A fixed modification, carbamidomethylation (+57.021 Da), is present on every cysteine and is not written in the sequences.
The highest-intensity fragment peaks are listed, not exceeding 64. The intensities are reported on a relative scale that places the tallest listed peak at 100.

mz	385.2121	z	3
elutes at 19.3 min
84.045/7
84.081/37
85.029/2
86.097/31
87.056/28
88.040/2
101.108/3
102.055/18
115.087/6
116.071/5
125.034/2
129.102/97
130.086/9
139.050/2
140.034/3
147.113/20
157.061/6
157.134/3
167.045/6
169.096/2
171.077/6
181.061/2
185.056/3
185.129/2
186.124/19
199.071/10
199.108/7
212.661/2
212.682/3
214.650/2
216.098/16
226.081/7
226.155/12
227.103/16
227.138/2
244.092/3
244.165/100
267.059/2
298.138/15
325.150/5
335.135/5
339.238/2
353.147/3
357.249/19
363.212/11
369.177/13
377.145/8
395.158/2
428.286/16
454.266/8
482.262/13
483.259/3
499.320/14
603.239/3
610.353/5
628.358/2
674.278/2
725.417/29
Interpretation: NEGKPEAALPK (confidence 99%)
Modifications: none; Precursor mass error: +0.5 ppm; Share of listed intensity explained: 85%; Bonds covered: 8 of 10; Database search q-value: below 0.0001; Precursor neutral mass: 1152.614 Da
Assignments: 84.05 E-H2O immonium, 84.08 K-NH3 immonium, 86.10 L/I immonium, 87.06 a1, 101.11 K immonium, 102.06 E immonium, 129.10 y1-H2O, 130.09 y1-NH3, 147.11 y1, 157.13 internal AL-CO, 185.13 internal AL, 186.12 internal GK, 199.11 internal PE-CO, 214.65 y4^2, 216.10 a2, 226.08 b2-H2O, 226.16 y2-H2O, 227.10 internal PE, 227.14 y2-NH3, 244.09 b2, 244.17 y2, 298.14 internal PEA, 339.24 y3-H2O, 357.25 y3, 363.21 y7^2, 369.18 internal PEAA, 428.29 y4, 482.26 internal PEAAL, 499.32 y5, 610.35 y6-H2O, 628.36 y6, 725.42 y7

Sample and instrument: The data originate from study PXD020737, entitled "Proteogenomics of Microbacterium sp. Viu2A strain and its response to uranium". organism=Microbacterium sp. The proteins had been digested by trypsin. The peptides were measured on Q Exactive HF.